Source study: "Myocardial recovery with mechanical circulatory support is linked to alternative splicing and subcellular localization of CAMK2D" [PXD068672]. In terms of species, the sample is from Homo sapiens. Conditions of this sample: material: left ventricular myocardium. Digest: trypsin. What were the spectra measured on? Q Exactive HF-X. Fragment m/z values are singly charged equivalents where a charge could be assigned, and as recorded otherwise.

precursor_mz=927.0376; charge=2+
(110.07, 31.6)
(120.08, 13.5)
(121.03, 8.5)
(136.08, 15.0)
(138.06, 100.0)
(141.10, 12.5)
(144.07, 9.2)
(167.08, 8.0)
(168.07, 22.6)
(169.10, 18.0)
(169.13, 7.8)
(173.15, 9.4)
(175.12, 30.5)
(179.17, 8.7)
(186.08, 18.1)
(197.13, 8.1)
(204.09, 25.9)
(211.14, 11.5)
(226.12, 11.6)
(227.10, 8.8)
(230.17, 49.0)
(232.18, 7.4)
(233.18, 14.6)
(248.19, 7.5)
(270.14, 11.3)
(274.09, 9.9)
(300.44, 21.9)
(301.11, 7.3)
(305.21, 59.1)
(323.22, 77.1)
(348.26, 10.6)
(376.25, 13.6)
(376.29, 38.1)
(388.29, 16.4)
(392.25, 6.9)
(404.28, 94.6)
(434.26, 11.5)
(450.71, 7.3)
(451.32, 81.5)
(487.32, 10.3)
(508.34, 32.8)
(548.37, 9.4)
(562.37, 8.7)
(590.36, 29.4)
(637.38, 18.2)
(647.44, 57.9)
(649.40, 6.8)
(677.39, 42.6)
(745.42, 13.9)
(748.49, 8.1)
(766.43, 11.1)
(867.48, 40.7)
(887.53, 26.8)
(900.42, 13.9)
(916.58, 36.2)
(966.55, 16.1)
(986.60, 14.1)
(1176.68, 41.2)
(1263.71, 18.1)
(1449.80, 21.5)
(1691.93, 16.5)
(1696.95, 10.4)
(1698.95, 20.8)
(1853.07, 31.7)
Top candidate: [TMTpro]-VWSPLVTEEGK[TMTpro]
Chance of being right: 99%
Also possible: none close
Mods: a TMTpro tag on the N-terminus and a TMTpro tag on K11 | Formula: C73[13C]14H139N15[15N]4O24 | Intensity explained: 43% | Cleavages seen: 9 of 10 | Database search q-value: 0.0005 | Protein match: PDZ and LIM domain protein 1 (PDLIM1, O00151) | Position in protein: 88-98 | Taxon: Homo sapiens
Assigned peaks: tag ion (305.21) | a1 (376.29) | b1 (404.28) | y1 (451.32) | y2 (508.34) | a2 (562.37) | b2 (590.36) | y3 (637.38) | a3 (649.40) | b3 (677.39) | y4 (766.43) | y5 (867.48) | b5 (887.53) | y6 (966.55) | b6 (986.60) | y8 (1176.68) | y9 (1263.71) | y10 (1449.80) | precursor (1853.07)